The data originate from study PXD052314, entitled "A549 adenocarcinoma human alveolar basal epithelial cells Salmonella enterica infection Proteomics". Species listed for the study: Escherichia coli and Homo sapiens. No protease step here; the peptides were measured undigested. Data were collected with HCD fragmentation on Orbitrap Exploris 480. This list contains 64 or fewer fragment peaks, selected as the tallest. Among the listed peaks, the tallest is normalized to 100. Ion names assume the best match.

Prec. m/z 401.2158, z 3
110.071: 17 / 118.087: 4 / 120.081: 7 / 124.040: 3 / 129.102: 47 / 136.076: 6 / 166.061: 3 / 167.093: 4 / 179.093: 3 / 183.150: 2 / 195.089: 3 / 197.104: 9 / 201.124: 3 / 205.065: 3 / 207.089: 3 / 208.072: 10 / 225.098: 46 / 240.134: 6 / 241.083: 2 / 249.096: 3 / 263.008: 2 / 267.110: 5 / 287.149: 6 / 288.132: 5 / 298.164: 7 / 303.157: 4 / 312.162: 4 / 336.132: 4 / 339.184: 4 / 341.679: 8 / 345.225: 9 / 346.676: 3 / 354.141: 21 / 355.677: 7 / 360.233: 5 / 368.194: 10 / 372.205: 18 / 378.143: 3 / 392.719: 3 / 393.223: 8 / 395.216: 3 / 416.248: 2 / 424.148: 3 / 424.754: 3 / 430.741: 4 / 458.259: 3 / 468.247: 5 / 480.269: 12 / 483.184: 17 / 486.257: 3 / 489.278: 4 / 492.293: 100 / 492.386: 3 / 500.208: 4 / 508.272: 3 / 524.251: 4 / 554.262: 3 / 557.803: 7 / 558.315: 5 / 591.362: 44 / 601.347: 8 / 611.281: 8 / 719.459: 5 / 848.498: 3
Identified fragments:
y1: 118.087
y3: 345.225
y4: 492.293
y5: 591.362
y6: 719.459
y6 2+: 360.233
y7: 848.498
y7 2+: 424.754
y8 2+: 489.278
y9 2+: 557.803
y9 3+: 372.205
b2: 225.098
b3: 354.141
b4: 483.184
b5: 611.281
b6 2+: 355.677
y8-H2O 2+: 480.269
b2-H2O: 207.089
b3-H2O: 336.132
b6-H2O 2+: 346.676
a2: 197.104
prec-H2O 3+: 395.216
int(HE): 267.110
int(EEKV): 486.257
int(HEEK): 524.251
immonium H: 110.071
immonium F: 120.081
Match: SHEEKVFRAV
Certainty: 99%
Close rivals: n/a
Modifications: none | Mass error: +0.4 ppm | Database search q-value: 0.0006 | Protein: Coatomer subunit delta (ARCN1, P48444) | Residues: 138-147 | Species: Homo sapiens